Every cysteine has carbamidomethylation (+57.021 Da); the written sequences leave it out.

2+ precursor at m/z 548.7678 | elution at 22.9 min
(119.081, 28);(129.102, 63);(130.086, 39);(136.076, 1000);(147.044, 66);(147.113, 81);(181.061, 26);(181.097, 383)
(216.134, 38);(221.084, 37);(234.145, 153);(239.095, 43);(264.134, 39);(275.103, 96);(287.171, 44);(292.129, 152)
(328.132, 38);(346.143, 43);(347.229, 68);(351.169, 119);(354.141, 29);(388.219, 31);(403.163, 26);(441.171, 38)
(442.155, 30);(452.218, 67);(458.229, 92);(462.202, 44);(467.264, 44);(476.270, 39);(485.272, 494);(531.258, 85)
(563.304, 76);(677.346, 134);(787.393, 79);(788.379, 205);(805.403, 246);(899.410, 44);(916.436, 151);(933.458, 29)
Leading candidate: YQQNSELSK
Certainty: 99%
Alternative assignments: n/a
Modified residues: none; Molecular formula: C46H73N13O18; Explained intensity: 62%; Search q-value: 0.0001; Neutral mass: 1095.521 Da
Ions assigned:
(119.081, 28) = ?;(129.102, 63) = y1-H2O;(130.086, 39) = y1-NH3;(136.076, 1000) = imm. Y;(147.044, 66) = ?;(147.113, 81) = y1;(181.061, 26) = ?;(181.097, 383) = ?
(216.134, 38) = y2-H2O;(221.084, 37) = ?;(234.145, 153) = y2;(239.095, 43) = ?;(264.134, 39) = a2;(275.103, 96) = b2-NH3;(287.171, 44) = ?;(292.129, 152) = b2
(328.132, 38) = ?;(346.143, 43) = ?;(347.229, 68) = y3;(351.169, 119) = ?;(354.141, 29) = ?;(388.219, 31) = ?;(403.163, 26) = b3-NH3;(441.171, 38) = ?
(442.155, 30) = ?;(452.218, 67) = ?;(458.229, 92) = y8-H2O^2+;(462.202, 44) = ?;(467.264, 44) = ?;(476.270, 39) = y4;(485.272, 494) = ?;(531.258, 85) = ?
(563.304, 76) = y5;(677.346, 134) = y6;(787.393, 79) = y7-H2O;(788.379, 205) = y7-NH3;(805.403, 246) = y7;(899.410, 44) = ?;(916.436, 151) = y8-NH3;(933.458, 29) = y8

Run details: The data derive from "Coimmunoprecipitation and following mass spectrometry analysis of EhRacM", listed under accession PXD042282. The sample was taken from Entamoeba histolytica HM-1:IMSS. The protein sample was treated with trypsin for digestion. The data come from Orbitrap Fusion Lumos.